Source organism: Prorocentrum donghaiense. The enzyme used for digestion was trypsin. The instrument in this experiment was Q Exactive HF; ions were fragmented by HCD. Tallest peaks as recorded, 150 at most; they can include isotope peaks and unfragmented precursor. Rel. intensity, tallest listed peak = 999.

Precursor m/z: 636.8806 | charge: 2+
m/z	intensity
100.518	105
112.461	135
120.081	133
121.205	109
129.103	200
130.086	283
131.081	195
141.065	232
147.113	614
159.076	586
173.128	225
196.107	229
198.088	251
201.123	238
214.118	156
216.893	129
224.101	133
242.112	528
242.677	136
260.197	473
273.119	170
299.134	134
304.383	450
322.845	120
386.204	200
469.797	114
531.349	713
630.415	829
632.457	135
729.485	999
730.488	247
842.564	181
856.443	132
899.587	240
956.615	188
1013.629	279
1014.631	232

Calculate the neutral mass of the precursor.
The calculation (m/z − 1.00728) × 2 returns 1271.747 Da.

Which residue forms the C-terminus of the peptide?
Lysine (K).

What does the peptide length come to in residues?
The peptide has 14 residues.

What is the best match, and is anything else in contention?
- GTTGGGLVVGTIIK: 99%

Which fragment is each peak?
y1 147.113
y2 260.197
y5 531.349
y6 630.415
y7 729.485
y8 842.564
y9 899.587
y10 956.615
y11 1013.629
b2 159.076
y1-18 129.103
y1-17 130.086
y10-18(2+) 469.797
b2-18 141.065
b3-18 242.112
b4-18 299.134
a2 131.081
internal TGGG 273.119
y7+i 730.488
y11+i 1014.631

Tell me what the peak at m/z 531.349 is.
m/z: 531.349 | Ion: y5 | Description: the last 5 residues (GTIIK), charge 1+

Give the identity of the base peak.
m/z 729.485 is labelled y7, which refers to the last 7 residues (VVGTIIK), charge 1+.

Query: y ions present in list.
y1, y2, y5, y6, y7, y8, y9, y10 and y11.